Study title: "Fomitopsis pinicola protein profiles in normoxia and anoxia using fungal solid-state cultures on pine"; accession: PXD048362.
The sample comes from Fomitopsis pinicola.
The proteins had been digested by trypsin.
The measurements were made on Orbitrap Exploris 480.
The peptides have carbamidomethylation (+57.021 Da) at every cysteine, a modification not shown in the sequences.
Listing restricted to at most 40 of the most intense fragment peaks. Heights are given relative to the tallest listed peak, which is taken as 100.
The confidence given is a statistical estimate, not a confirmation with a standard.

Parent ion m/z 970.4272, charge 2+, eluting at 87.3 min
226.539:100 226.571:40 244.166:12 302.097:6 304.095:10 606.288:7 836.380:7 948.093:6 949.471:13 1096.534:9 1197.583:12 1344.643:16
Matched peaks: 244.166 -> y2+ +PK; 606.288 -> y5+ +CTT; 836.380 -> y7+ +TE; 949.471 -> y8+ +L; 1096.534 -> y9+ +F; 1197.583 -> y10+ +T; 1344.643 -> y11+ +F; 304.095 -> b3+ +MGD; 302.097 -> internal GDE
First choice: MGDEYFTFLTECTTPK (confidence 0.99)
Precursor mass error: +1.0 ppm
Matched intensity: 39%
Cleavages seen: 8 of 15
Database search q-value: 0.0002
Neutral mass: 1938.840 Da
Order taken from the database: M1-D3, E4-Y5, T10-E11, C12-T14, P15-K16